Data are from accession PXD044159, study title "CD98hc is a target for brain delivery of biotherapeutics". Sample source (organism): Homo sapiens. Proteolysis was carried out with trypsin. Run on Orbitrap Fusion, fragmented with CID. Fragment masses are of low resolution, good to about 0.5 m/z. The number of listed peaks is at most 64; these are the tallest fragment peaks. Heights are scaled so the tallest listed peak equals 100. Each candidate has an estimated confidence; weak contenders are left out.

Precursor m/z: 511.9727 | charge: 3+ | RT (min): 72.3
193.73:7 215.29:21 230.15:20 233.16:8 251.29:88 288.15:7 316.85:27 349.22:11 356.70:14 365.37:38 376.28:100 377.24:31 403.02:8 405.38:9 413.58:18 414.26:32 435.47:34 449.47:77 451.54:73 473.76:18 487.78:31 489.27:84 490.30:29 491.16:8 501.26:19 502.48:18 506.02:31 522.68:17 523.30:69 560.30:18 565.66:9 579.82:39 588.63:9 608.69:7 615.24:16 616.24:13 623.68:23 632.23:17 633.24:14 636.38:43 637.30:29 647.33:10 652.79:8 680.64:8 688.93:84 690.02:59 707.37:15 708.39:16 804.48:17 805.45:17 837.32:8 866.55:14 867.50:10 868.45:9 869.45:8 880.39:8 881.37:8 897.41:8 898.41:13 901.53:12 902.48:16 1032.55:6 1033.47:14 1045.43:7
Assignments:
- b(1)^2, 193.73
- b(2)^2, 251.29
- b(3)^2, 316.85
- b(4)^2, 365.37
- y(1), 376.28
- y(1) 13C, 377.24
- y(5)^2, 403.02
- b(5)^2, 413.58
- b(6)^2, 449.47
- y(6)^2, 451.54
- y(2), 489.27
- y(2) 13C, 490.30
- b(2), 501.26
- precursor-H2O^3, 506.02
- b(7)^2, 522.68
- b(8)^2, 579.82
- b(3)-NH3, 615.24
- b(3), 632.23
- y(3), 636.38
- y(4), 707.37
- y(5), 804.48
- b(6)-NH3, 880.39
- b(6), 897.41
- y(6), 901.53
- y(7), 1032.55
Possible peptides: {"[TMT6plex]-RDMPPAFIK[TMT6plex] with an M+1 precursor": "90%"}
Modified residues: a TMT 6/10/11-plex tag on the N-terminus and a TMT 6/10/11-plex tag on K9 | Elemental formula: C65[13C]8H119N15[15N]2O16S | Theoretical neutral mass: 1531.8951 Da | Bond coverage: 8 of 8